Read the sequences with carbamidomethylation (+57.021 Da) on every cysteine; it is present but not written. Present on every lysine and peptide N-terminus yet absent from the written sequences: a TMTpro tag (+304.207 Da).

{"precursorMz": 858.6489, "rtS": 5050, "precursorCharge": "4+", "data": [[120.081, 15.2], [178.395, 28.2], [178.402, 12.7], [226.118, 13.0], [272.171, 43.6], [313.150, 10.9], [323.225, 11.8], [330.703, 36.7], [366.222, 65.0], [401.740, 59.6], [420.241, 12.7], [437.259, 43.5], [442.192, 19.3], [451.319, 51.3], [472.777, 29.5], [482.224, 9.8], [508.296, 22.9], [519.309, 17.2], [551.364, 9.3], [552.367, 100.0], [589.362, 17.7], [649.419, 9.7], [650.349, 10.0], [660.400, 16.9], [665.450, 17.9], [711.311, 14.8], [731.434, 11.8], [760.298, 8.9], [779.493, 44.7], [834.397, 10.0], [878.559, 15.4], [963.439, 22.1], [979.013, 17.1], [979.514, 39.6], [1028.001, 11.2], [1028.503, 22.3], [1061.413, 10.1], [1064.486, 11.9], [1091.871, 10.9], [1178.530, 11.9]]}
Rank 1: DVMS(ph)DETNNEETESPSQEFVNITK
Conf.: almost certain, 99%
Modified residues: phosphorylation on S4 | Chemical formula: C128[13C]14H226N31[15N]4O58PS | Precursor mass error: +1.3 ppm | Share of listed intensity explained: 40% | Bond coverage: 9 of 23 | Precursor neutral mass: 3430.566 Da | Stretches of unproven order: S4-E6, T7-F19
Fragment assignments:
451.319 → y1 +K
552.367 → y2 +T
665.450 → y3 +I
779.493 → y4 +N
878.559 → y5 +V
420.241 → b1 +D
519.309 → b2 +V
650.349 → b3 +M
1061.413 → b6 +S(ph)DE
834.397 → b5-H3PO4
963.439 → b6-H3PO4
1064.486 → b7-H3PO4
1178.530 → b8-H3PO4
313.150 → int(PSQ)
442.192 → int(PSQE)
120.081 → immonium F

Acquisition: Organism(s): Homo sapiens. Sample details: extract: phosphopeptide enrichment (Fe-NTA). Protease for the digest: trypsin. Acquisition details: instrument Orbitrap Fusion Lumos, fragmentation HCD.